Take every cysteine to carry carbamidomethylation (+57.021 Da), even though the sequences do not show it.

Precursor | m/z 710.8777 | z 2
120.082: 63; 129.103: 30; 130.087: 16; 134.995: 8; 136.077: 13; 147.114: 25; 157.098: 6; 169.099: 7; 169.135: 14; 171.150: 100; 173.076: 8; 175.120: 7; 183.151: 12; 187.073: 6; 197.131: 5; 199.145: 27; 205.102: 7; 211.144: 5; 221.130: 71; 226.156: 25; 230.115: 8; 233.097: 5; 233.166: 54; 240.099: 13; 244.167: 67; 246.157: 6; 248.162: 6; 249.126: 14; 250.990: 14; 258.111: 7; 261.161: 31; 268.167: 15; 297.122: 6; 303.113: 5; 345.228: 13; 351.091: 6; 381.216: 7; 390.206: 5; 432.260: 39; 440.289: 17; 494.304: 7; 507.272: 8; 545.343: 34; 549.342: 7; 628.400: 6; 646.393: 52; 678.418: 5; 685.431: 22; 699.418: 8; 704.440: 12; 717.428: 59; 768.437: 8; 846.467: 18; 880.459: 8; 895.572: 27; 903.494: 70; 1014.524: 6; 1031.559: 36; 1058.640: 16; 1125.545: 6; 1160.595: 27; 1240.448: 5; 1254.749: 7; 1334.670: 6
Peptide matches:
1. FLEQGEATLSVAR: 99%
Mods: none | Molecular formula: C62H101N17O21 | Mass error: +3.6 ppm | Share of listed intensity explained: 45% | Cleavages seen: 11 of 12 | Order taken from the database: F1-L2
What each peak is:
ion	m/z
Imm-F	120.08
y1	175.12
internal-GE	187.07
internal-EQ-CO	230.12
a2	233.17
internal-EQ-H2O	240.10
y2	246.16
internal-EQ	258.11
b2	261.16
y3	345.23
b3	390.21
y4	432.26
y10-H2O(2+)	507.27
y5	545.34
y6	646.39
y7-H2O	699.42
y7	717.43
y8	846.47
y9	903.49
y10-NH3	1014.52
y10	1031.56
y11	1160.60

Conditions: The sample was taken from Homo sapiens. The spectra were recorded with HCD fragmentation.